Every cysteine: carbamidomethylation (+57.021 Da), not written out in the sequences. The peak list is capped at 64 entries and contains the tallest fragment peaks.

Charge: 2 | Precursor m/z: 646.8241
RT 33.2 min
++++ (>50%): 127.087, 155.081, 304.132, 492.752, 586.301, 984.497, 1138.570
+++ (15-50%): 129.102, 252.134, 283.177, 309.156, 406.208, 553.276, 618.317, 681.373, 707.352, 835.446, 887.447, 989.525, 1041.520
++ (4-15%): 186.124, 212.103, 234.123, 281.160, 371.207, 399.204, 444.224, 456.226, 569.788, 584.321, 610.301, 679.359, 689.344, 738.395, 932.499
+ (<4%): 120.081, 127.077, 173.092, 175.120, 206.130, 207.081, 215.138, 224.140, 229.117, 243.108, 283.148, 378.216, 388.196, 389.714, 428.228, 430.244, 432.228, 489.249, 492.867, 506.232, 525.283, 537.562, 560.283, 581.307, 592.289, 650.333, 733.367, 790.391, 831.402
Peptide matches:
- GPPGPPGFPGKPGM [99%]
Modified residues: none | Chemical formula: C60H89N15O15S | Calculated monoisotopic mass: 1291.6383 Da | Error: -3.6 ppm | Bond coverage: 12 of 13 | Measured neutral mass: 1291.634 Da | Stretches of unproven order: G13-M14
Peaks accounted for: [(120.081, "immonium F"), (127.087, "a2"), (155.081, "b2"), (186.124, "int. GK"), (207.081, "y2"), (224.140, "a3"), (234.123, "b3-18"), (252.134, "b3"), (281.160, "a4"), (283.177, "int. PGK"), (304.132, "y3"), (309.156, "b4"), (378.216, "a5"), (388.196, "b5-18"), (399.204, "int. PPGF"), (406.208, "b5"), (430.244, "int. FPGK"), (432.228, "y4"), (444.224, "y9^2"), (456.226, "int. PGFPG"), (489.249, "y5"), (492.752, "y10^2"), (553.276, "int. PGPPGF"), (560.283, "b7"), (569.788, "y12^2"), (584.321, "int. PGFPGK"), (586.301, "y6"), (618.317, "y13^2"), (679.359, "a8"), (689.344, "b8-18"), (707.352, "b8"), (733.367, "y7"), (790.391, "y8"), (887.447, "y9"), (984.497, "y10"), (989.525, "b11"), (1041.520, "y11"), (1138.570, "y12")]

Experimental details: The sample was obtained from Homo sapiens. The method of fragmentation was HCD.